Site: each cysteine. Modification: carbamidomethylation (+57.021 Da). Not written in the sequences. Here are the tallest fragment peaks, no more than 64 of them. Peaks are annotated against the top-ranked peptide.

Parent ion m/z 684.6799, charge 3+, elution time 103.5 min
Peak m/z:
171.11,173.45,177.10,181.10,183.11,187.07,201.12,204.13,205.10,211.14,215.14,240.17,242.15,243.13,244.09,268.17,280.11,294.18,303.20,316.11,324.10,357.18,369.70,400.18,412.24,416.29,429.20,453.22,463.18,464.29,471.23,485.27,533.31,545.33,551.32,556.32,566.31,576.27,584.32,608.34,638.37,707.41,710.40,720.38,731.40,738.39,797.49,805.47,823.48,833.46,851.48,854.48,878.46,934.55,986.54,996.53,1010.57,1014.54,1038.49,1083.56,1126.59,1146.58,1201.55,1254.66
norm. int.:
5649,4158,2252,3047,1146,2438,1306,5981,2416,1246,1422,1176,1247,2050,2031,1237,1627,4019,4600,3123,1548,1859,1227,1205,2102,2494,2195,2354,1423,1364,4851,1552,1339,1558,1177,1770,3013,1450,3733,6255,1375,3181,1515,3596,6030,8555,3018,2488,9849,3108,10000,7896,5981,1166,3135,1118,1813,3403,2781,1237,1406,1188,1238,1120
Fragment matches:
y2 +GK 204.13
y3 +V 303.20
y4 +L 416.29
y5 +E 545.33
y7 +GE 731.40
y8 +F 878.46
y9 +C 1038.49
y10 +Y 1201.55
b4 471.23
b5 +I 584.32
b7 +PG 738.39
b7++ 369.70
b8 +I 851.48
b9 +Y 1014.54
b4-H2O 453.22
b5-H2O 566.31
b7-H2O 720.38
b8-H2O 833.46
b9-H2O 996.53
a5 556.32
a7 710.40
a8 823.48
a9 986.54
int. FG-CO 177.10
int. GE 187.07
int. FG 205.10
int. IP 211.14
int. EL-CO 215.14
int. EL 243.13
int. IPG 268.17
int. GEE 316.11
int. YC 324.10
int. GEEL 429.20
int. FGEE 463.18
Proposed sequence: EANRIPGIYCFGEELVGK
ID confidence: almost certain, 99%
Other possibilities: -
Chemical formula: C91H142N24O28S
Precursor error: +1.6 ppm
Bond coverage: 11 of 17
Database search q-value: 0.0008
Organism: Fusobacterium nucleatum
Apparently also in the isolation window: LGADGVFVGSGIFK/2 at m/z 683.87, with b2 171.11, b3 242.15, y2 294.18, b4 357.18, y4 464.29, y5 551.32, y6 608.34, y7 707.41, y8 854.48, y10 1010.57

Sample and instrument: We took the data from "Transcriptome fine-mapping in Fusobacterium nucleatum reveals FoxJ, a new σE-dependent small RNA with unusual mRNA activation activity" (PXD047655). The specimen is from Fusobacterium nucleatum subsp. nucleatum ATCC 23726. Experimental condition: strain: ATCC 23726; material: cells; genome: NZ_CP028109.1. Protein digestion was performed with trypsin. The measurements used Orbitrap Fusion as the mass spectrometer and HCD for fragmentation.